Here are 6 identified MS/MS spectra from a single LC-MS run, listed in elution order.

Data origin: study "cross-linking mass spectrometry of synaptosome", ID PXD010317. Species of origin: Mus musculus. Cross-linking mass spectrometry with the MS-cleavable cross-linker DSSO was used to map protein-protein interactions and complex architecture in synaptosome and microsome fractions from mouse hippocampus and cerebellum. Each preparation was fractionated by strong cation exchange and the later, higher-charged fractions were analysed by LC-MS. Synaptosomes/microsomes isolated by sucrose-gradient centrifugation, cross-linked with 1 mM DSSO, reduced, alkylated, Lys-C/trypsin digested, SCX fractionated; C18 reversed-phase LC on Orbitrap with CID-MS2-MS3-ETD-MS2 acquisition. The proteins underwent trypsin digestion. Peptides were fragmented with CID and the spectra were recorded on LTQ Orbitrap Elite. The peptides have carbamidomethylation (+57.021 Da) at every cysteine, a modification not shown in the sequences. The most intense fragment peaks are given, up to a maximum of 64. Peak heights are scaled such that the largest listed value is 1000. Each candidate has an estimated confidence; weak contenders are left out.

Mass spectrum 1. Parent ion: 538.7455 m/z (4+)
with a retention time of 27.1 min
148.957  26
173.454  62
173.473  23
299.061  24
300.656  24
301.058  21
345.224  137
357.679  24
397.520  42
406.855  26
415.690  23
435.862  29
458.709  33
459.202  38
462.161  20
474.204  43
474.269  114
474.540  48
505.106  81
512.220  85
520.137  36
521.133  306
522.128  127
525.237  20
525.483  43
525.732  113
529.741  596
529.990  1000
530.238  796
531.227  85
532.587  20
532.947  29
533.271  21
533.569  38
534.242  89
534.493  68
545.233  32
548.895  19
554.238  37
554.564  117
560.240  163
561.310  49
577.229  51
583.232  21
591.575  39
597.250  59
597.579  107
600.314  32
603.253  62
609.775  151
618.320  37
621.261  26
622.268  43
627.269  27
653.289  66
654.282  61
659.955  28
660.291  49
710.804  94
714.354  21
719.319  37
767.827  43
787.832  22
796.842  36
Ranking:
* NSSRDSGRGDSVSDNGSEAVR (prob. 90%)
PTMs: none
Calculated mass: 2150.9537 Da
Share of listed intensity explained: 28%
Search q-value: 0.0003
From protein: Programmed cell death protein 4 (Pdcd4, Q61823)
Protein positions: 66-86
Organism: Mus musculus
Precursor neutral mass: 2150.953 Da
Assigned peaks:
148.957  26 (?)
173.454  62 (?)
173.473  23 (?)
299.061  24 (?)
300.656  24 (y(6)-H2O(2+))
301.058  21 (?)
345.224  137 (y(3))
357.679  24 (y(7)-H2O(2+))
397.520  42 (?)
406.855  26 (b(12)(3+))
415.690  23 (y(8)-NH3(2+))
435.862  29 (b(13)(3+))
458.709  33 (y(9)-H2O(2+))
459.202  38 (y(9)-NH3(2+))
462.161  20 (?)
474.204  43 (b(14)(3+))
474.269  114 (y(4))
474.540  48 (b(14)(3+) isotope)
505.106  81 (?)
512.220  85 (b(15)(3+))
520.137  36 (?)
521.133  306 (?)
522.128  127 (?)
525.237  20 (?)
525.483  43 (?)
525.732  113 (?)
529.741  596 (?)
529.990  1000 (?)
530.238  796 (?)
531.227  85 (b(16)(3+))
532.587  20 (?)
532.947  29 (?)
533.271  21 (?)
533.569  38 (?)
534.242  89 (parent-H2O(4+))
534.493  68 (parent-NH3(4+))
545.233  32 (?)
548.895  19 (?)
554.238  37 (?)
554.564  117 (?)
560.240  163 (b(5))
561.310  49 (?)
577.229  51 (?)
583.232  21 (?)
591.575  39 (?)
597.250  59 (?)
597.579  107 (?)
600.314  32 (y(6)-H2O)
603.253  62 (b(18)(3+))
609.775  151 (b(12)(2+))
618.320  37 (y(6))
621.261  26 (?)
622.268  43 (?)
627.269  27 (?)
653.289  66 (b(13)(2+))
654.282  61 (?)
659.955  28 (b(20)(3+))
660.291  49 (b(20)(3+) isotope)
710.804  94 (b(14)(2+))
714.354  21 (y(7)-H2O)
719.319  37 (?)
767.827  43 (b(15)(2+))
787.832  22 (b(16)-NH3(2+))
796.842  36 (?)

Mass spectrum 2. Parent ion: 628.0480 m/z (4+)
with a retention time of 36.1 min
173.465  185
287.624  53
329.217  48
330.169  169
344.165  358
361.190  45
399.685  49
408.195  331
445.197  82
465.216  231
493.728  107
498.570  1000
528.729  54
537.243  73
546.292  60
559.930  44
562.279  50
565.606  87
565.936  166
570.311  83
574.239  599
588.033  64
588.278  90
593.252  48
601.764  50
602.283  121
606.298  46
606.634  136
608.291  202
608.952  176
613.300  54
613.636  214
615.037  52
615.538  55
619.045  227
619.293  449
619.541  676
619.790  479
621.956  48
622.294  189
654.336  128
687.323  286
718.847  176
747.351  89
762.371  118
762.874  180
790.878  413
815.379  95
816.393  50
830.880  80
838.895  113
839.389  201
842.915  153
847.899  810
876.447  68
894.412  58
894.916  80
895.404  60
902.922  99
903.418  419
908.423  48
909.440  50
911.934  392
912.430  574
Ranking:
* RCQEIQNGSESEVSASQRTQSK (prob. 90%)
PTMs: only the fixed ones
Calculated mass: 2508.1623 Da
Share of listed intensity explained: 55%
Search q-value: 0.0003
From protein: Protein SGT1 homolog (Sugt1, Q9CX34)
Protein positions: 121-142
Organism: Mus musculus
Precursor neutral mass: 2508.163 Da
Assigned peaks:
173.465  185 (?)
287.624  53 (b(4)(2+))
329.217  48 (?)
330.169  169 (?)
344.165  358 (b(5)(2+))
361.190  45 (?)
399.685  49 (b(6)-NH3(2+))
408.195  331 (b(6)(2+))
445.197  82 (b(3))
465.216  231 (b(7)(2+))
493.728  107 (b(8)(2+))
498.570  1000 (?)
528.729  54 (b(9)-NH3(2+))
537.243  73 (b(9)(2+))
546.292  60 (y(10)(2+))
559.930  44 (?)
562.279  50 (?)
565.606  87 (y(16)(3+))
565.936  166 (y(16)(3+) isotope)
570.311  83 (?)
574.239  599 (b(4))
588.033  64 (?)
588.278  90 (?)
593.252  48 (b(10)-NH3(2+))
601.764  50 (b(10)(2+))
602.283  121 (?)
606.298  46 (?)
606.634  136 (?)
608.291  202 (y(17)(3+))
608.952  176 (?)
613.300  54 (?)
613.636  214 (?)
615.037  52 (?)
615.538  55 (?)
619.045  227 (?)
619.293  449 (?)
619.541  676 (?)
619.790  479 (?)
621.956  48 (?)
622.294  189 (?)
654.336  128 (y(12)(2+))
687.323  286 (b(5))
718.847  176 (y(13)(2+))
747.351  89 (?)
762.371  118 (y(14)(2+))
762.874  180 (y(14)(2+) isotope)
790.878  413 (y(15)(2+))
815.379  95 (b(6))
816.393  50 (?)
830.880  80 (?)
838.895  113 (y(16)-H2O(2+))
839.389  201 (y(16)-NH3(2+))
842.915  153 (?)
847.899  810 (y(16)(2+))
876.447  68 (?)
894.412  58 (?)
894.916  80 (?)
895.404  60 (?)
902.922  99 (y(17)-H2O(2+))
903.418  419 (y(17)-NH3(2+))
908.423  48 (?)
909.440  50 (?)
911.934  392 (y(17)(2+))
912.430  574 (y(17)(2+) isotope)

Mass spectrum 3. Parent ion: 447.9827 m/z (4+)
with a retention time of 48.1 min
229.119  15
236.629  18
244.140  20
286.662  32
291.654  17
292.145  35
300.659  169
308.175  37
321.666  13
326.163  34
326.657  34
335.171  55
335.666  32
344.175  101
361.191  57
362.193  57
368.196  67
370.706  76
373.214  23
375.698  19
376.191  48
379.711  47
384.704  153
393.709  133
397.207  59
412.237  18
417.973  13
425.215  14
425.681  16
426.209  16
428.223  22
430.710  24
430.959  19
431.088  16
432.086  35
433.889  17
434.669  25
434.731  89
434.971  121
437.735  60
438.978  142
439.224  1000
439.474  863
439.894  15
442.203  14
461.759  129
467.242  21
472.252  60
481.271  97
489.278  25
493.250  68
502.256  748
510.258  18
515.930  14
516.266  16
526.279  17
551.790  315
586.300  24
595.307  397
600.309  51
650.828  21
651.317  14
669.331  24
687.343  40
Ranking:
* SRLDQSVEENQDLKK (prob. 99%)
PTMs: none
Calculated mass: 1787.9014 Da
Share of listed intensity explained: 45%
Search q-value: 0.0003
From protein: Dixin (Dixdc1, Q80Y83)
Protein positions: 367-381
Organism: Mus musculus
Precursor neutral mass: 1787.902 Da
Assigned peaks:
229.119  15 (int(LD))
236.629  18 (b(4)(2+))
244.140  20 (b(2))
286.662  32 (?)
291.654  17 (b(5)-H2O(2+))
292.145  35 (b(5)-NH3(2+))
300.659  169 (b(5)(2+))
308.175  37 (?)
321.666  13 (?)
326.163  34 (?)
326.657  34 (?)
335.171  55 (y(8)(3+))
335.666  32 (?)
344.175  101 (b(6)(2+))
361.191  57 (?)
362.193  57 (?)
368.196  67 (y(9)(3+))
370.706  76 (?)
373.214  23 (y(6)(2+))
375.698  19 (?)
376.191  48 (?)
379.711  47 (?)
384.704  153 (b(7)-H2O(2+))
393.709  133 (b(7)(2+))
397.207  59 (y(10)(3+))
412.237  18 (?)
417.973  13 (?)
425.215  14 (?)
425.681  16 (?)
426.209  16 (?)
428.223  22 (?)
430.710  24 (?)
430.959  19 (?)
431.088  16 (?)
432.086  35 (?)
433.889  17 (?)
434.669  25 (?)
434.731  89 (?)
434.971  121 (?)
437.735  60 (y(7)(2+))
438.978  142 (?)
439.224  1000 (?)
439.474  863 (?)
439.894  15 (y(11)(3+))
442.203  14 (?)
461.759  129 (?)
467.242  21 (?)
472.252  60 (b(4))
481.271  97 (?)
489.278  25 (?)
493.250  68 (y(8)-H2O(2+))
502.256  748 (y(8)(2+))
510.258  18 (?)
515.930  14 (y(13)(3+))
516.266  16 (y(13)(3+) isotope)
526.279  17 (?)
551.790  315 (y(9)(2+))
586.300  24 (y(10)-H2O(2+))
595.307  397 (y(10)(2+))
600.309  51 (b(5))
650.828  21 (y(11)-NH3(2+))
651.317  14 (?)
669.331  24 (b(6)-H2O)
687.343  40 (b(6))

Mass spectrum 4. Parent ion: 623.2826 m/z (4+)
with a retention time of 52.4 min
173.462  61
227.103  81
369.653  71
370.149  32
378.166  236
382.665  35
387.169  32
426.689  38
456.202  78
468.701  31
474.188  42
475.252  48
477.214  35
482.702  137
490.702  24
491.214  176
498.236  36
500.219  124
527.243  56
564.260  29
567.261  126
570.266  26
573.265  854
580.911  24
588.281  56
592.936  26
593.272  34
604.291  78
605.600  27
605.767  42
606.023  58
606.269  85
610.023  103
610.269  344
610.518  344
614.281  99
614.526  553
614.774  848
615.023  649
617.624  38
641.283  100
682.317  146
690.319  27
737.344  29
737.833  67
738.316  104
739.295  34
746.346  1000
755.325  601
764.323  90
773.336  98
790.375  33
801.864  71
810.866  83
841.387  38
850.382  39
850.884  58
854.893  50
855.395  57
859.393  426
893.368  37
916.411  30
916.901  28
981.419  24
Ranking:
* EGMRANNPEQNRLSECEEQAK (prob. 99%)
PTMs: only the fixed ones
Calculated mass: 2489.1023 Da
Share of listed intensity explained: 54%
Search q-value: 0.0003
From protein: Staphylococcal nuclease domain-containing protein 1 (Snd1, Q78PY7)
Protein positions: 137-157
Organism: Mus musculus
Precursor neutral mass: 2489.101 Da
Assigned peaks:
173.462  61 (?)
227.103  81 (int(PE))
369.653  71 (?)
370.149  32 (?)
378.166  236 (b(7)-H2O(2+))
382.665  35 (y(6)(2+))
387.169  32 (b(7)(2+))
426.689  38 (b(8)-H2O(2+))
456.202  78 (b(4)-H2O)
468.701  31 (?)
474.188  42 (?)
475.252  48 (y(4))
477.214  35 (?)
482.702  137 (?)
490.702  24 (y(8)(2+))
491.214  176 (b(9)-H2O(2+))
498.236  36 (?)
500.219  124 (b(9)(2+))
527.243  56 (b(5)-H2O)
564.260  29 (?)
567.261  126 (?)
570.266  26 (?)
573.265  854 (y(14)(3+))
580.911  24 (?)
588.281  56 (?)
592.936  26 (?)
593.272  34 (?)
604.291  78 (y(5))
605.600  27 (?)
605.767  42 (?)
606.023  58 (?)
606.269  85 (?)
610.023  103 (?)
610.269  344 (?)
610.518  344 (?)
614.281  99 (?)
614.526  553 (?)
614.774  848 (?)
615.023  649 (?)
617.624  38 (?)
641.283  100 (b(6)-H2O)
682.317  146 (y(11)(2+))
690.319  27 (b(12)-H2O(2+))
737.344  29 (y(12)-H2O(2+))
737.833  67 (y(12)-NH3(2+))
738.316  104 (?)
739.295  34 (?)
746.346  1000 (y(12)(2+))
755.325  601 (b(7)-H2O)
764.323  90 (y(6))
773.336  98 (b(7))
790.375  33 (b(14)-H2O(2+))
801.864  71 (y(13)-H2O(2+))
810.866  83 (y(13)(2+))
841.387  38 (?)
850.382  39 (y(14)-H2O(2+))
850.884  58 (y(14)-NH3(2+))
854.893  50 (b(15)-H2O(2+))
855.395  57 (b(15)-NH3(2+))
859.393  426 (y(14)(2+))
893.368  37 (y(7))
916.411  30 (y(15)(2+))
916.901  28 (?)
981.419  24 (b(9)-H2O)

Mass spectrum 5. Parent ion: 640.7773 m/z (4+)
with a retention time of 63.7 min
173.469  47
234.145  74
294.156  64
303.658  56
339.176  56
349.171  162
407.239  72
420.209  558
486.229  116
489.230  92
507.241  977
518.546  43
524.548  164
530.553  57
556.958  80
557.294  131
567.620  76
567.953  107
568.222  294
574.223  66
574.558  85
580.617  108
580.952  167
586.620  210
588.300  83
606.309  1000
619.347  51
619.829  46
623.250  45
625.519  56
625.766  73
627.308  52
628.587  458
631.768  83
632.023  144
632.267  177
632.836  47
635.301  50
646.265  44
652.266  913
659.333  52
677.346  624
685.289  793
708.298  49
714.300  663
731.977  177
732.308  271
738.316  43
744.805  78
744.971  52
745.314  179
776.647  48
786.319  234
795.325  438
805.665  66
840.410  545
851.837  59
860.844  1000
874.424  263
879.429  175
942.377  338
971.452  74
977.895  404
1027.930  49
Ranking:
* HGGICDCQTSRDTTMYAVSADSK (prob. 90%)
PTMs: only the fixed ones
Calculated mass: 2559.0788 Da
Share of listed intensity explained: 71%
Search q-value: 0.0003
From protein: Mitochondrial-processing peptidase subunit alpha (Pmpca, Q9DC61)
Protein positions: 135-157
Organism: Mus musculus
Precursor neutral mass: 2559.080 Da
Assigned peaks:
173.469  47 (?)
234.145  74 (y(2))
294.156  64 (?)
303.658  56 (y(6)(2+))
339.176  56 (y(7)(2+))
349.171  162 (y(3))
407.239  72 (?)
420.209  558 (y(4))
486.229  116 (y(9)(2+))
489.230  92 (y(5)-H2O)
507.241  977 (y(5))
518.546  43 (?)
524.548  164 (?)
530.553  57 (b(14)(3+))
556.958  80 (?)
557.294  131 (?)
567.620  76 (?)
567.953  107 (?)
568.222  294 (?)
574.223  66 (?)
574.558  85 (?)
580.617  108 (?)
580.952  167 (?)
586.620  210 (?)
588.300  83 (y(6)-H2O)
606.309  1000 (y(6))
619.347  51 (?)
619.829  46 (?)
623.250  45 (?)
625.519  56 (?)
625.766  73 (?)
627.308  52 (?)
628.587  458 (b(16)(3+))
631.768  83 (?)
632.023  144 (?)
632.267  177 (?)
632.836  47 (?)
635.301  50 (?)
646.265  44 (?)
652.266  913 (b(17)(3+))
659.333  52 (y(7)-H2O)
677.346  624 (y(7))
685.289  793 (b(18)(3+))
708.298  49 (?)
714.300  663 (b(19)(3+))
731.977  177 (?)
732.308  271 (?)
738.316  43 (?)
744.805  78 (b(13)(2+))
744.971  52 (?)
745.314  179 (?)
776.647  48 (?)
786.319  234 (b(14)-H2O(2+))
795.325  438 (b(14)(2+))
805.665  66 (?)
840.410  545 (y(8))
851.837  59 (b(15)-H2O(2+))
860.844  1000 (b(15)(2+))
874.424  263 (?)
879.429  175 (?)
942.377  338 (b(16)(2+))
971.452  74 (y(9))
977.895  404 (b(17)(2+))
1027.930  49 (?)

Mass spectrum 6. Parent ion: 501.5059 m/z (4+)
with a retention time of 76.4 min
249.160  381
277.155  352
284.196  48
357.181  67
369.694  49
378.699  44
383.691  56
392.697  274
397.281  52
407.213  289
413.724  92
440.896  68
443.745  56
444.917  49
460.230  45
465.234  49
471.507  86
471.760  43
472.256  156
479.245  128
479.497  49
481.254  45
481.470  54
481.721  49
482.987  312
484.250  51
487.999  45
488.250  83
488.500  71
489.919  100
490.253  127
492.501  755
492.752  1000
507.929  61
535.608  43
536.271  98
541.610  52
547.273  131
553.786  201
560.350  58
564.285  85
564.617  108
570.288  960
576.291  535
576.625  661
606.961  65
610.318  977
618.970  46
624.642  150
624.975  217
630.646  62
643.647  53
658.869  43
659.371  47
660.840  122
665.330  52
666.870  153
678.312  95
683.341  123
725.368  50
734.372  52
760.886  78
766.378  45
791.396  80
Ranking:
* IYSTAFTPM(ox)YHAVTTRK (prob. 90%)
PTMs: oxidation on M9
Calculated mass: 2001.9982 Da
Share of listed intensity explained: 40%
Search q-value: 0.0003
From protein: Glutathione reductase, mitochondrial (Gsr, P47791)
Protein positions: 420-436
Organism: Mus musculus
Precursor neutral mass: 2001.994 Da
Assigned peaks:
249.160  381 (a(2))
277.155  352 (b(2))
284.196  48 (?)
357.181  67 (?)
369.694  49 (?)
378.699  44 (?)
383.691  56 (?)
392.697  274 (?)
397.281  52 (?)
407.213  289 (y(10)(3+))
413.724  92 (?)
440.896  68 (y(11)(3+))
443.745  56 (?)
444.917  49 (?)
460.230  45 (?)
465.234  49 (b(4))
471.507  86 (?)
471.760  43 (?)
472.256  156 (?)
479.245  128 (?)
479.497  49 (?)
481.254  45 (?)
481.470  54 (?)
481.721  49 (?)
482.987  312 (?)
484.250  51 (?)
487.999  45 (?)
488.250  83 (?)
488.500  71 (?)
489.919  100 (y(12)(3+))
490.253  127 (y(12)(3+) isotope)
492.501  755 (?)
492.752  1000 (?)
507.929  61 (?)
535.608  43 (?)
536.271  98 (b(5))
541.610  52 (?)
547.273  131 (?)
553.786  201 (?)
560.350  58 (?)
564.285  85 (?)
564.617  108 (?)
570.288  960 (?)
576.291  535 (y(15)(3+))
576.625  661 (y(15)(3+) isotope)
606.961  65 (?)
610.318  977 (y(10)(2+))
618.970  46 (?)
624.642  150 (?)
624.975  217 (?)
630.646  62 (y(16)(3+))
643.647  53 (?)
658.869  43 (?)
659.371  47 (?)
660.840  122 (y(11)(2+))
665.330  52 (b(6)-H2O)
666.870  153 (?)
678.312  95 (?)
683.341  123 (b(6))
725.368  50 (y(12)-H2O(2+))
734.372  52 (y(12)(2+))
760.886  78 (y(13)-H2O(2+))
766.378  45 (b(7)-H2O)
791.396  80 (?)